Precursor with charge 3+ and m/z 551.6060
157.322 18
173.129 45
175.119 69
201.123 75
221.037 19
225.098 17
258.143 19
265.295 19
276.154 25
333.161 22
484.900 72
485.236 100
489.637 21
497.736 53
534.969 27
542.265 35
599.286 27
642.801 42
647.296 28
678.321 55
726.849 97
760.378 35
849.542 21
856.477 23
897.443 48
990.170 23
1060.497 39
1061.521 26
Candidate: ISPASHYHIEDLDR (0.99)
Mods: none
Elemental formula: C72H109N21O24
Intensity explained: 68%
Bond coverage: 9 of 13
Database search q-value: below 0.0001
Taxon: Aquifex aeolicus
Fragment assignments:
* 173.129 = a(2)
* 175.119 = y(1)
* 201.123 = b(2)
* 225.098 = int(SH)
* 484.900 = y(12)+++
* 485.236 = y(12)+++ iso1
* 599.286 = y(9)++
* 642.801 = y(10)++
* 647.296 = y(5)
* 678.321 = y(11)++
* 726.849 = y(12)++
* 760.378 = y(6)
* 897.443 = y(7)
* 1060.497 = y(8)

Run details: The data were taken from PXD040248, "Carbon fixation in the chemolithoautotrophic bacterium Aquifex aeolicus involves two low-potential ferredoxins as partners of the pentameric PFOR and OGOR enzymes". Organism: Aquifex aeolicus. Conditions of this sample: strain: VF5; material: cells; medium: SME mineral medium with H2/CO2 and thiosulfate; time: late exponential phase; extract: soluble fraction. Proteolysis was carried out with trypsin. Instrument: Q Exactive; fragmentation: HCD.